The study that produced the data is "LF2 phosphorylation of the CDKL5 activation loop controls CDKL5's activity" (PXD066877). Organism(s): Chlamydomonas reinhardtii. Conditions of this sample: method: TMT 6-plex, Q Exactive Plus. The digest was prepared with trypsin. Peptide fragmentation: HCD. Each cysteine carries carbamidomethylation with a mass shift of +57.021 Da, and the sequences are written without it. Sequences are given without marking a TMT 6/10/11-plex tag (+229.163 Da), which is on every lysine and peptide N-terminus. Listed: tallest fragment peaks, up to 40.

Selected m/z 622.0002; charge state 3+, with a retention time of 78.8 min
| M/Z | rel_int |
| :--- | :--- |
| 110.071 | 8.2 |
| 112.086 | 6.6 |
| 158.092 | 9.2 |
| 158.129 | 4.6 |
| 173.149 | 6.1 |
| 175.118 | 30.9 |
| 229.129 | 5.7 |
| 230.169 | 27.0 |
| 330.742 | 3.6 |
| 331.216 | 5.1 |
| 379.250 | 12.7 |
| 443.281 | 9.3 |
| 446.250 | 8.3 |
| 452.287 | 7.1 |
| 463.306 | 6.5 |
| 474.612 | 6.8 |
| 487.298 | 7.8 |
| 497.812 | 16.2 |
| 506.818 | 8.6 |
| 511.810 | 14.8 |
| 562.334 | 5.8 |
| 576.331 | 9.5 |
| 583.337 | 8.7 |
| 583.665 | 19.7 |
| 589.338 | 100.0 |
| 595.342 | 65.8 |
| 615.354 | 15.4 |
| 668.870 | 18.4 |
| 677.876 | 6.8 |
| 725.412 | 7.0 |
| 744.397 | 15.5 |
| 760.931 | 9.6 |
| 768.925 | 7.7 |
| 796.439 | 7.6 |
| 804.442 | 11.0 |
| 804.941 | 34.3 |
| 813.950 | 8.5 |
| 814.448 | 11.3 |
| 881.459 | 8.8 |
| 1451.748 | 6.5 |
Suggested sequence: TKS[Phospho]QHEQGIAAR
How sure: strong
Modified residues: phosphorylation on S3
Theoretical neutral mass: 1862.9770 Da
Matched intensity: 55%
Backbone bonds with an ion: 6 of 11
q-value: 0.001
Residues whose order the peaks leave open: K2-Q4, G8-A11
Marked peaks:
H immonium	110.071
R-NH3 immonium	112.086
y_1-NH3	158.092
y_1	175.118
y_2-NH3	229.129
tag ion	230.169
b_1	331.216
b_3-H3PO4(2+)	379.250
b_4-H3PO4(2+)	443.281
y_5	487.298
b_5-H3PO4(2+)	511.810
b_6-H3PO4(2+)	576.331
precursor-H3PO4(3+)	589.338
y_6	615.354
b_8-H3PO4(2+)	668.870
b_9-H3PO4(2+)	725.412
y_7	744.397
b_10-H3PO4(2+)	760.931
y_8	881.459